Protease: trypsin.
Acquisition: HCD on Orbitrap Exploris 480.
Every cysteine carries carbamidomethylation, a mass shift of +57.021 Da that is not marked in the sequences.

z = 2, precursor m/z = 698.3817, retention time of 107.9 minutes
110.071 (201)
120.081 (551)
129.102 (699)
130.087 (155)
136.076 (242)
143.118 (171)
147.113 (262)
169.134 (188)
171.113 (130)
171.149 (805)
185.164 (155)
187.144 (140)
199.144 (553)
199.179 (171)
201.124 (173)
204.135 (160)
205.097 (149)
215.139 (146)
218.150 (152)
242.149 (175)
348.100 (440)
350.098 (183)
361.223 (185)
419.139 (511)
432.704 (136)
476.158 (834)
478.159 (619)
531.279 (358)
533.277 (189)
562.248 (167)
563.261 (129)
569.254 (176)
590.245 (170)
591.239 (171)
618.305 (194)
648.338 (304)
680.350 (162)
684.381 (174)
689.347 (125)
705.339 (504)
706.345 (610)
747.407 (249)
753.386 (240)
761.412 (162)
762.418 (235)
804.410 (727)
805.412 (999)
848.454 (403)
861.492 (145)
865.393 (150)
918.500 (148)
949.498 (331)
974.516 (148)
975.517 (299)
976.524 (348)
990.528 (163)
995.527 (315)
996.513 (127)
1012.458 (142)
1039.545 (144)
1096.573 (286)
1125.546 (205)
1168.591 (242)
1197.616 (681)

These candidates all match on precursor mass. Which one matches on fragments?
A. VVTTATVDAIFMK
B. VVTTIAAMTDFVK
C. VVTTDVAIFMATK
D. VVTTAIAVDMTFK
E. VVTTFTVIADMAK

E, sequence VVTTFTVIADMAK. Matching the b and y ions to the spectrum gives 5 for A, 5 for B, 5 for C, 5 for D and 9 for E.

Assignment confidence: 0.99
Peak identities:
imm. F 120.081
y1-H2O 129.102
y1-NH3 130.087
y1 147.113
a2 171.149
b2 199.144
y2-NH3 201.124
y2 218.150
y6 648.338
y7 747.407
y8 848.454
y9 995.527
y10 1096.573
y11 1197.616